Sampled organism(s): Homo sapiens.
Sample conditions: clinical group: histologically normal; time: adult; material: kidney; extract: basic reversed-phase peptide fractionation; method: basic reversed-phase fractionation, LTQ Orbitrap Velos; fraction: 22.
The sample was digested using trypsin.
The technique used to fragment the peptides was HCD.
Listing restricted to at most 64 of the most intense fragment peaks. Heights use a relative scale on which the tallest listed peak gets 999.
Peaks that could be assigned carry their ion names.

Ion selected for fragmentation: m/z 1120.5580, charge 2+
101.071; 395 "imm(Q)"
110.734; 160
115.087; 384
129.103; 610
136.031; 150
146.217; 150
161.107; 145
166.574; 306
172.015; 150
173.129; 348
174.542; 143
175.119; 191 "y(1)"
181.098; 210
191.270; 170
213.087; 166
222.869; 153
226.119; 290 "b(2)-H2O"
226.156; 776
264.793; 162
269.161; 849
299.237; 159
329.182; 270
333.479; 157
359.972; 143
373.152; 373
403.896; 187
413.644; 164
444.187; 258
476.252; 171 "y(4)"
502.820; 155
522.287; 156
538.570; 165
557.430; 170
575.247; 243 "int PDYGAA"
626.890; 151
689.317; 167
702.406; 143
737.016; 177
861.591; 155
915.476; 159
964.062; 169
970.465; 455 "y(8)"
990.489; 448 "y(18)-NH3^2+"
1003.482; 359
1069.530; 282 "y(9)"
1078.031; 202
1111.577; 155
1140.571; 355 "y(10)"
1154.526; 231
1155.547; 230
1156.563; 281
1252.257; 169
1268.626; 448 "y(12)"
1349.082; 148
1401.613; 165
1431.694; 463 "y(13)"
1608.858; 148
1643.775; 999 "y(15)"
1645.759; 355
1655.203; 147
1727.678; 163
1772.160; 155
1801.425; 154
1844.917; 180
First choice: (carb)-TVQPKPDYGAAVAFFEETAR (prob. 90%)
Mods: carbamylation on the N-terminus; Molecular formula: C101H150N26O32; Theoretical neutral mass: 2239.0909 Da; Precursor error: +4.7 ppm; Protein match: Aminoacylase-1 (ACY1, Q03154); Location: 24-43; Precursor neutral mass: 2239.101 Da; Order not fixed by the main ion series: T1-K5, P6-D7, G9-A10, A13-E16, E17-A19